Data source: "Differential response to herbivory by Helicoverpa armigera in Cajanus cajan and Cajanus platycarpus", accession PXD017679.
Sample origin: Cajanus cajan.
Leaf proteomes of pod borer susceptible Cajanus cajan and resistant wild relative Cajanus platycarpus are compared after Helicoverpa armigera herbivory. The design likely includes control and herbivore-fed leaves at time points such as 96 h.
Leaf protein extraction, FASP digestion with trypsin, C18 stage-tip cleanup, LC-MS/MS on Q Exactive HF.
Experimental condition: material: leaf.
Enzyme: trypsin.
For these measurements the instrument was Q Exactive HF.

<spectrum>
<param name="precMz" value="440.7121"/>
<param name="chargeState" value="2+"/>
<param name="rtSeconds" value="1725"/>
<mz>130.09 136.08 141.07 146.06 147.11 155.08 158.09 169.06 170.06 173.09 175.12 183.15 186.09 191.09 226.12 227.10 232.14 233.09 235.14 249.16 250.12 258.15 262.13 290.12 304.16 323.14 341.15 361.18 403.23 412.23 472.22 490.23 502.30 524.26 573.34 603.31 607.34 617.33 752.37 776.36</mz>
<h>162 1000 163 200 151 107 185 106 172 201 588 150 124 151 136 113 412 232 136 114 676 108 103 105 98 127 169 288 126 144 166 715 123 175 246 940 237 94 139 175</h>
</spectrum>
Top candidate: NYIEEGR (confident)
Matched intensity: 52%
Bonds covered: 5 of 6
Protein's organism: Cajanus cajan
Residues whose order the peaks leave open: N1-Y2
Peaks accounted for:
175.12 y1
232.14 y2
361.18 y3
490.23 y4
603.31 y5
158.09 y1-NH3
472.22 y4-H2O
250.12 a2
136.08 imm(Y)